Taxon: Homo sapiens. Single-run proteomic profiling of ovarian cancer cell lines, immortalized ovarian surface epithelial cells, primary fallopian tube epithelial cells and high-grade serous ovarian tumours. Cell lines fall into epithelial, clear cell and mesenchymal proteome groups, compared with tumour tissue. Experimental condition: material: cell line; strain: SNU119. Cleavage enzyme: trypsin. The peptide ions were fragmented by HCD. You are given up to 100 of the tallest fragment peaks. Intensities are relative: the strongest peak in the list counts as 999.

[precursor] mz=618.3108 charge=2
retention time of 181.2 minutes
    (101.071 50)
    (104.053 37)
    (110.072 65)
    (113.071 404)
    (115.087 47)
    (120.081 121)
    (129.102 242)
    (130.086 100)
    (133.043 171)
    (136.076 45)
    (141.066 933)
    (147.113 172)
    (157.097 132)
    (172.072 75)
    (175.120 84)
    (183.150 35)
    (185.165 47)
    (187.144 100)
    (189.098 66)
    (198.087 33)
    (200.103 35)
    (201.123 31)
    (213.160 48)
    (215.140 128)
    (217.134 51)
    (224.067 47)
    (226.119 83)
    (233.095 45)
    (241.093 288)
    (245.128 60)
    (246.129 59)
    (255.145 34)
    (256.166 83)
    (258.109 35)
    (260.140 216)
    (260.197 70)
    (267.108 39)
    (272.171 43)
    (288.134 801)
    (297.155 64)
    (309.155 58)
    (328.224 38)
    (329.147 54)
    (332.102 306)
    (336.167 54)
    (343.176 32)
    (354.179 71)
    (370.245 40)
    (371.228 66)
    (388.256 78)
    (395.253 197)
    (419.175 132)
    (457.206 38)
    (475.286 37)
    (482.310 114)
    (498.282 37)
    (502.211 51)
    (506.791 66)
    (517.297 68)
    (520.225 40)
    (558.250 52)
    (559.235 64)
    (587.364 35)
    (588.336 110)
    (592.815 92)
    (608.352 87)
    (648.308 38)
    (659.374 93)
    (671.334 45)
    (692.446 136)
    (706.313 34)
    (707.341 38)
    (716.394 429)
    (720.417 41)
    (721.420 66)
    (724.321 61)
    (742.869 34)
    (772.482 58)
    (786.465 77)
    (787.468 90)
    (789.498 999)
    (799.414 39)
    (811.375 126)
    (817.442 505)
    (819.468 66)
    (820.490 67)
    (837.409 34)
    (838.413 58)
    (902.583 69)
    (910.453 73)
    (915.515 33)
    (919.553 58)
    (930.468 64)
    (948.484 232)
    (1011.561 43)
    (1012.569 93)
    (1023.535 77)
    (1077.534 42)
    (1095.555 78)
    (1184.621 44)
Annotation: 147.113 (y1+), 260.197 (y2+), 388.256 (y3+), 517.297 (y4+), 588.336 (y5+), 659.374 (y6+), 716.394 (y7+), 817.442 (y8+), 948.484 (y9+), 1095.555 (y10+), 141.066 (b1+), 288.134 (b2+), 419.175 (b3+), 520.225 (b4+), 129.102 (y1-H2O+), 130.086 (y1-NH3+), 370.245 (y3-H2O+), 371.228 (y3-NH3+), 930.468 (y9-H2O+), 1077.534 (y10-H2O+), 502.211 (b4-H2O+), 559.235 (b5-H2O+), 113.071 (a1+), 260.140 (a2+), 200.103 (internal GAA), 233.095 (internal MT), 258.109 (internal EQ), 329.147 (internal AEQ), 101.071 (immonium Q), 104.053 (immonium M), 120.081 (immonium F)
What it could be:
1) (+43.01)-PFMTGAAEQIK (almost certain)
Chemical formula: C54H86N14O17S
Matched intensity: 48%
Precursor neutral mass: 1234.607 Da
Residues whose order the peaks leave open: none